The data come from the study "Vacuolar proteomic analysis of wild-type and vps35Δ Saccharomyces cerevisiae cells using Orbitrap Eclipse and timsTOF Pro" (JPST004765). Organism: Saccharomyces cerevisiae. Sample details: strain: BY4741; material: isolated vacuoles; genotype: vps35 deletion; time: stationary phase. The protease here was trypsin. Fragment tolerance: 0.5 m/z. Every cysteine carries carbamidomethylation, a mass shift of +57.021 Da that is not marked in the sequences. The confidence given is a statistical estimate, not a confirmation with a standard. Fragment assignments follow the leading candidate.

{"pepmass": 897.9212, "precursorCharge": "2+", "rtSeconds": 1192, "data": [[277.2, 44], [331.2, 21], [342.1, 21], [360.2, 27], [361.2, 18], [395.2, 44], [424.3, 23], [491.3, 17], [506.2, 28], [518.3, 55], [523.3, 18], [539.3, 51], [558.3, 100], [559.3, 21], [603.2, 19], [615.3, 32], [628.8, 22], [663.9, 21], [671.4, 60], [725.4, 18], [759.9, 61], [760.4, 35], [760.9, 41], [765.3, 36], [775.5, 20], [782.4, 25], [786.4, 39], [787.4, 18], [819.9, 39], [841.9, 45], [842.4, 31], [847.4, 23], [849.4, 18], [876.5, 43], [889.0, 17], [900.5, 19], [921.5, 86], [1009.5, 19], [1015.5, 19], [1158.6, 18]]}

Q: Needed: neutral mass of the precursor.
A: It is 1793.828 Da, since (m/z − 1.00728) × 2 gives that value.

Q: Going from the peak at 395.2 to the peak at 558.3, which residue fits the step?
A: Observed 163.1, residue mass 163.1, matched to tyrosine (Y).

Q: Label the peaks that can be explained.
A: 395.2 is y_3 +YGR; 558.3 is y_4 +Y; 671.4 is y_5 +L; 786.4 is y_6 +D; 628.8 is y_10(2+); 759.9 is y_12(2+) +FD; 277.2 is b_2 +IY; 424.3 is b_3 +F; 539.3 is b_4 +D; 782.4 is b_6 +NE; 1009.5 is b_8 +NL; 765.3 is b_6-NH3; 889.0 is precursor-H2O(2+); 559.3 is y_4 iso1; 787.4 is y_6 iso1

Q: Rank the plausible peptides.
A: IYFDNENLDLYYGR
Confidence: 99%